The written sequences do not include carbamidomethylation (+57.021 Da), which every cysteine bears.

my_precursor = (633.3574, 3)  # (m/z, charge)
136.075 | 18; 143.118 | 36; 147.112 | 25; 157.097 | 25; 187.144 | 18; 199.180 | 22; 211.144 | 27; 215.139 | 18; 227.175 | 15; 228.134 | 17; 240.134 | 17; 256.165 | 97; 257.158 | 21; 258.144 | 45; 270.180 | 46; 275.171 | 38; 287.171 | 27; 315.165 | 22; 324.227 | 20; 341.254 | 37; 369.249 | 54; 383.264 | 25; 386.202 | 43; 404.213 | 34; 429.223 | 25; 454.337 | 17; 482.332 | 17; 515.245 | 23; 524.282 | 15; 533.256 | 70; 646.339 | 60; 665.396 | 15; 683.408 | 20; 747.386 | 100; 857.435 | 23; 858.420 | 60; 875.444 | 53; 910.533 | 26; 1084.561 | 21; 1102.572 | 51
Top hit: VGVIIGSGIGGIQTLEEQK (0.99)
Elemental formula: C83H144N22O28
Mass error: -0.9 ppm
Bonds covered: 14 of 18
Protein: 3-oxoacyl-[acyl-carrier-protein] synthase 2 (fabF, L7VRH8)
Position in protein: 100-118
Organism: Thermoclostridium stercorarium
Order not fixed by the main ion series: V1-G2, G6-G8
Annotated peaks:
147.112 y1
157.097 b2
187.144 int. TL-CO
199.180 int. II-CO
215.139 int. TL
227.175 int. II
228.134 int. GIG
256.165 b3
257.158 y2-H2O
258.144 y2-NH3
270.180 int. GVI
275.171 y2
315.165 int. IGSG
341.254 a4
369.249 b4
383.264 int. GVII
386.202 y3-H2O
404.213 y3
429.223 y7-H2O^2
454.337 a5
482.332 b5
515.245 y4-H2O
533.256 y4
646.339 y5
665.396 b8-H2O
683.408 b8
747.386 y6
857.435 y7-H2O
858.420 y7-NH3
875.444 y7
910.533 b11
1084.561 y10-H2O
1102.572 y10

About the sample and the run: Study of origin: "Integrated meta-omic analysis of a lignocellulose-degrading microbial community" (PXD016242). Conditions of this sample: organism: SEM1b microbial consortium (Ruminiclostridium thermocellum, Coprothermobacter proteolyticus, Methanothermobacter thermautotrophicus and others); material: cells from culture; medium: spruce cellulose medium; time: 18 h. The digest was prepared with trypsin. The instrument was Q Exactive, and the fragmentation method was HCD.